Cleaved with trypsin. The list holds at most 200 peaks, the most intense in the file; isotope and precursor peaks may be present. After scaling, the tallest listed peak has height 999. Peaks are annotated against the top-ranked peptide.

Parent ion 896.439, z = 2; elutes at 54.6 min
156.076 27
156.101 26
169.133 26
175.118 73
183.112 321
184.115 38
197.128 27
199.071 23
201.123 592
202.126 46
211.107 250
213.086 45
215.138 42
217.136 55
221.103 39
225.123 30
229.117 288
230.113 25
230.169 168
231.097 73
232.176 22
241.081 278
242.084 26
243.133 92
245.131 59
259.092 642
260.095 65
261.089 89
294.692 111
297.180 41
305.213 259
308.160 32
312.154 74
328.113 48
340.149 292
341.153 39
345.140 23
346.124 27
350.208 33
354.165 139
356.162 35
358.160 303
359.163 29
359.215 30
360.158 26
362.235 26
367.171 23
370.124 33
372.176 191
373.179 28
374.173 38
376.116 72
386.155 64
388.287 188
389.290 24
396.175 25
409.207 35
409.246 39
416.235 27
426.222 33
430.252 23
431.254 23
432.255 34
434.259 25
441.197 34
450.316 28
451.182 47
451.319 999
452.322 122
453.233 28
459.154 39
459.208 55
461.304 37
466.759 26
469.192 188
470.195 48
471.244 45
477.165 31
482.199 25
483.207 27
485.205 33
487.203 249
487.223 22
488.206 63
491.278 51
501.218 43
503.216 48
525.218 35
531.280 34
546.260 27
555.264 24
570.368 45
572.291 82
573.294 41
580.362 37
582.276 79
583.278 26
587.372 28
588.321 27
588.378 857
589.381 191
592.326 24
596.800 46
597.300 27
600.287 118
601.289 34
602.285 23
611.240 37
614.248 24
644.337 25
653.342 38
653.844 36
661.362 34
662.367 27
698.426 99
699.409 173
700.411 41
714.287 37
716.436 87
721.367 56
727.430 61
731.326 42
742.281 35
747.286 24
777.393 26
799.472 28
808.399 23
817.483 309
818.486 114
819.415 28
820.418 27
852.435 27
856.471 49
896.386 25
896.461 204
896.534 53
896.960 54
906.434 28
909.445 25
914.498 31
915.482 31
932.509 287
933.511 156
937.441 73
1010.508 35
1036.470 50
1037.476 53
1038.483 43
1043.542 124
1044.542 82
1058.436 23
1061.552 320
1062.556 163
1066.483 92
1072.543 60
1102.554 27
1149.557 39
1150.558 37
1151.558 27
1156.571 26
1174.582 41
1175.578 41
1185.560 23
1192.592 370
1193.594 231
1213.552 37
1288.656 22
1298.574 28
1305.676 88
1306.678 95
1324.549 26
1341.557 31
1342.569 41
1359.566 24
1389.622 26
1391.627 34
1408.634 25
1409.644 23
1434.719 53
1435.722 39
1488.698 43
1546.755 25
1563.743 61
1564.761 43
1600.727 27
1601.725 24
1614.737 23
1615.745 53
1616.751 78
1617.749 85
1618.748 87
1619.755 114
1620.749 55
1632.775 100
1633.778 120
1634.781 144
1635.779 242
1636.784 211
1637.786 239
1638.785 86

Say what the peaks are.
mz,ion
201.12,a2
202.13,a2 iso1
211.11,b2-18
215.14,internal-EL-28
217.14,internal-LM-28
225.12,internal-EL-18
229.12,b2
230.11,internal-TQ
231.10,internal-EE-28
241.08,internal-EE-18
242.08,internal-EE-18 iso1
243.13,internal-EL
245.13,internal-LM
259.09,internal-EE
260.10,internal-EE iso1
261.09,internal-ME
305.21,whole tag
328.11,internal-EDT-18
340.15,b3-18
341.15,b3-18 iso1
345.14,internal-DTQ
346.12,internal-EDT
354.17,internal-EEL-18
356.16,internal-ELM-18
358.16,b3
359.16,b3 iso1
367.17,internal-TQH
372.18,internal-EEL
373.18,internal-EEL iso1
374.17,internal-ELM
376.12,internal-MED
451.32,y1
452.32,y1 iso1
459.21,a4
469.19,b4-18
470.20,b4-18 iso1
471.24,internal-VEEL
477.17,internal-MEDT
482.20,internal-DTQH
487.20,b4
488.21,b4 iso1
503.22,internal-EELM
531.28,y6^2
570.37,y2-18
572.29,a5
573.29,a5 iso1
582.28,b5-18
583.28,b5-18 iso1
588.38,y2
589.38,y2 iso1
596.80,y7^2
597.30,y7^2 iso1
600.29,b5
601.29,b5 iso1
644.34,y8-18^2
653.34,y8^2
653.84,y8^2 iso1
698.43,y3-18
699.41,y3-17
700.41,y3-17 iso1
716.44,y3
731.33,b6
799.47,y4-18
817.48,y4
818.49,y4 iso1
914.50,y5-18
915.48,y5-17
932.51,y5
933.51,y5 iso1
1043.54,y6-18
1044.54,y6-18 iso1
1058.44,b9-18
1061.55,y6
1062.56,y6 iso1
1174.58,y7-18
1175.58,y7-18 iso1
1192.59,y7
1193.59,y7 iso1
1288.66,y8-17
1305.68,y8
1306.68,y8 iso1
1341.56,b11
1342.57,b11 iso1
1434.72,y9
1435.72,y9 iso1

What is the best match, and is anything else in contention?
EVEELMEDTQHK[TMTpro] (0.99)

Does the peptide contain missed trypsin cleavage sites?
None.

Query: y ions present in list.
y1, y2, y3, y4, y5, y6, y7, y8 and y9.